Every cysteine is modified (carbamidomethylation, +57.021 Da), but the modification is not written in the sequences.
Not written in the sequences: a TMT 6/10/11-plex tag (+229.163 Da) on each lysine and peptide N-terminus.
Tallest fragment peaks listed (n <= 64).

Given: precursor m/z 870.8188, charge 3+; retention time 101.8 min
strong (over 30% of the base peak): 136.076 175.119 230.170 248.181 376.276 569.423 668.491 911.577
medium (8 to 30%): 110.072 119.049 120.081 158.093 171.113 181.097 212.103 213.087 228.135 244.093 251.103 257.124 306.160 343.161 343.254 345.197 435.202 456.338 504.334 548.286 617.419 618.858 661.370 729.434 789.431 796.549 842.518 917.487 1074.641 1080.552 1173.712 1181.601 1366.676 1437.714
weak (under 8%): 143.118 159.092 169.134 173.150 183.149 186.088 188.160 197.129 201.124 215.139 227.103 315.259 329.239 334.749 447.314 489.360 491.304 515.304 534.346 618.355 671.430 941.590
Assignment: LLLVQDYVAGQTYQQILEMR
Certainty: highly likely, 90%
Mass error: +9.8 ppm
Share of listed intensity explained: 67%
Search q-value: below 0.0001
Residues whose order the peaks leave open: G10-Q11
Peaks accounted for:
* 136.076 = imm(Y)
* 230.170 = cleaved tag
* 911.577 = b6
* 569.423 = b3
* 668.491 = b4
* 175.119 = y1
* 306.160 = y2
* 456.338 = b2
* 1074.641 = b7
* 244.093 = internal-QD
* 343.254 = b1
* 1080.552 = y8
* 1366.676 = y11
* 1181.601 = y9
* 1437.714 = y12
* 917.487 = y7
* 796.549 = b5
* 343.161 = internal-VQD
* 548.286 = y4
* 789.431 = y6
* 171.113 = internal-VA
* 435.202 = y3
* 228.135 = internal-VQ
* 661.370 = y5
* 257.124 = internal-QQ
* 1173.712 = b8
* 158.093 = y1-17
* 186.088 = internal-GQ
* 315.259 = a1
* 143.118 = internal-VA-28

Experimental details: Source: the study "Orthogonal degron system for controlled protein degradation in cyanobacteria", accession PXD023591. Biological source: Synechococcus elongatus PCC 7942 = FACHB-805. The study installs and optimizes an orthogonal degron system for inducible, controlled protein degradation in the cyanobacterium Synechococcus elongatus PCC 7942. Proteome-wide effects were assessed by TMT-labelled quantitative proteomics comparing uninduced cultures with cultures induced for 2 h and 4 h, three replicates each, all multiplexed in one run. Recorded for this sample: strain: PCC 7942; method: TMT labelling, nanoLC-MS/MS Q Exactive HF-X, HCD DDA; mixed conditions: uninduced, 2 h induced, 4 h induced degron system (3 replicates each). The digesting enzyme was trypsin.